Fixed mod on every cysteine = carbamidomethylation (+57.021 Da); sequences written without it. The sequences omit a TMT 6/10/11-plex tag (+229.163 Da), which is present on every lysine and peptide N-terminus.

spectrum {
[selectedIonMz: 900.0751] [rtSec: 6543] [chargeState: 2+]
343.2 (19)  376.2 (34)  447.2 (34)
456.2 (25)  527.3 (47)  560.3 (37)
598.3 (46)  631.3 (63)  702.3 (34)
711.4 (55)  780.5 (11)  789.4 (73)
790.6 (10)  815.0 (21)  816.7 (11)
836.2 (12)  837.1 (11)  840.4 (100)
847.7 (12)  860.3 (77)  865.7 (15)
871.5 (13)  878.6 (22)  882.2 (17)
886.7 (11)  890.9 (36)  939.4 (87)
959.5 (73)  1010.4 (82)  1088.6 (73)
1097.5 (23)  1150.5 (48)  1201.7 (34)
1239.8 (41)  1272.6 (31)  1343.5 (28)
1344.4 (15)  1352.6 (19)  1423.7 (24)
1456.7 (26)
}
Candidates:
- LLAALEVASAALAK [very high, 99%]
Mods: only the fixed ones | Elemental formula: C77[13C]8H149N17[15N]2O22 | Error: +1.3 ppm | Share of listed intensity explained: 85% | Bonds covered: 13 of 13 | Measured neutral mass: 1798.136 Da | Residues the ladder does not order: none
Peak annotations: 343.2 b1 | 376.2 y1 | 447.2 y2 | 456.2 b2 | 527.3 b3 | 560.3 y3 | 598.3 b4 | 631.3 y4 | 702.3 y5 | 711.4 b5 | 789.4 y6 | 840.4 b6 | 860.3 y7 | 890.9 parent-H2O 2+ | 939.4 b7 | 959.5 y8 | 1010.4 b8 | 1088.6 y9 | 1097.5 b9 | 1201.7 y10 | 1239.8 b11 | 1272.6 y11 | 1343.5 y12 | 1344.4 y12 isotope | 1352.6 b12 | 1423.7 b13 | 1456.7 y13

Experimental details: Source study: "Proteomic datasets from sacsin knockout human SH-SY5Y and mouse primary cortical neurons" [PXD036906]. Sampled organism(s): Mus musculus. Digestion: trypsin. Fragmentation mode: CID. Fragments were measured at unit resolution, so match them within 0.5 m/z.